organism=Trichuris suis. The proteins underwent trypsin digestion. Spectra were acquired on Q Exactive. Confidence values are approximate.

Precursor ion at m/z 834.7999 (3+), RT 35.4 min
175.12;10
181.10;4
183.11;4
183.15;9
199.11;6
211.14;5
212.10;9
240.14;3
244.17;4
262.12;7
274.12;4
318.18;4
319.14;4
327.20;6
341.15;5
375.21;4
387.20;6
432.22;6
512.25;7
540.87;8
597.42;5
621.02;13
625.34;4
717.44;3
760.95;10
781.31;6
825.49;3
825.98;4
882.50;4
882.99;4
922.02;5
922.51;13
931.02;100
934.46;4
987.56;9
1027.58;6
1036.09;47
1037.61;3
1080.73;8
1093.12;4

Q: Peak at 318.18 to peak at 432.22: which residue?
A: The peaks are 114.04 apart, matching asparagine (N) with residue mass 114.04.

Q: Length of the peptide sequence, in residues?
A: It contains 22 residues.

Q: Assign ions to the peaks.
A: y1 +R = 175.12; y5 = 597.42; y9 = 1080.73; y9++ = 540.87; y12++ +HTD = 717.44; y13++ +S = 760.95; y14++ +E = 825.49; y15++ +N = 882.50; y16++ +P = 931.02; y17++ +L = 987.56; y18++ +P = 1036.09; y19++ +N = 1093.12; b3 +LGF = 318.18; b4 +N = 432.22; y16-H2O++ = 922.02; y16-NH3++ = 922.51; y18-NH3++ = 1027.58; b5-NH3 = 512.25; b6-NH3 = 625.34; int(PL-CO) = 183.15; int(PL) = 211.14; int(NP) = 212.10; int(FN) = 262.12; int(GFN) = 319.14; int(PNE) = 341.15

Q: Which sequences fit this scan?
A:
* LGFNPLPNESHTDTLLRPIVLR (confidence 0.99)

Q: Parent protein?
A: Uncharacterized protein (M513_10445, A0A085LUL5), residues 643 to 664.